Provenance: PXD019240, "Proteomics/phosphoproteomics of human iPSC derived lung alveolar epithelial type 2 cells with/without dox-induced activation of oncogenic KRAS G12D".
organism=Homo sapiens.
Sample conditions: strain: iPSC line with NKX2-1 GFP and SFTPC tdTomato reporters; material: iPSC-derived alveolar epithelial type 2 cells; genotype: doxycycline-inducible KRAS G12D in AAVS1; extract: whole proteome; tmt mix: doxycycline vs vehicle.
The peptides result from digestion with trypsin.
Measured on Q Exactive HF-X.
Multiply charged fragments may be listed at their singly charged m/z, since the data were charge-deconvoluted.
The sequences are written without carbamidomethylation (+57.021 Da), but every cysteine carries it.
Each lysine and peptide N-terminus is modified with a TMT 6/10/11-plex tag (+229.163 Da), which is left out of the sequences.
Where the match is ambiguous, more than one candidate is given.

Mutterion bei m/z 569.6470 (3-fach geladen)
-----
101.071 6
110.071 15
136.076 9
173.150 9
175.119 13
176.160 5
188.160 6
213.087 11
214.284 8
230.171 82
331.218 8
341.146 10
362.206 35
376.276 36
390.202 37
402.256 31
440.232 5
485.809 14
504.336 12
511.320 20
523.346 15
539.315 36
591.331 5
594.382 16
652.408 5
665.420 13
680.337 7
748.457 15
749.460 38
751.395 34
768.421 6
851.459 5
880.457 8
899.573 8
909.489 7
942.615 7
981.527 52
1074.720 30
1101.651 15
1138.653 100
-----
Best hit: TAHPDQYAAFK
Certainty: 99%
Close rivals: none close
Mods: only the fixed ones | Chemical formula: C73[13C]8H121N17[15N]2O21 | Intensity explained: 42% | Bonds covered: 9 of 10 | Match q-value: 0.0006 | Protein match: Zinc finger protein 292 (ZNF292, O60281) | Protein positions: 1121-1131 | Neutral mass: 1705.919 Da | Order not shown by the fragments: P4-D5
Annotation:
-----
101.071 6 = immonium Q
110.071 15 = immonium H
136.076 9 = immonium Y
173.150 9 = unassigned
175.119 13 = unassigned
176.160 5 = unassigned
188.160 6 = unassigned
213.087 11 = unassigned
214.284 8 = unassigned
230.171 82 = whole tag
331.218 8 = b1
341.146 10 = PDQ internal
362.206 35 = unassigned
376.276 36 = y1
390.202 37 = unassigned
402.256 31 = b2
440.232 5 = b6^2
485.809 14 = unassigned
504.336 12 = unassigned
511.320 20 = a3
523.346 15 = y2
539.315 36 = b3
591.331 5 = unassigned
594.382 16 = y3
652.408 5 = unassigned
665.420 13 = y4
680.337 7 = unassigned
748.457 15 = unassigned
749.460 38 = unassigned
751.395 34 = b5
768.421 6 = unassigned
851.459 5 = unassigned
880.457 8 = unassigned
899.573 8 = unassigned
909.489 7 = unassigned
942.615 7 = unassigned
981.527 52 = unassigned
1074.720 30 = unassigned
1101.651 15 = unassigned
1138.653 100 = unassigned
-----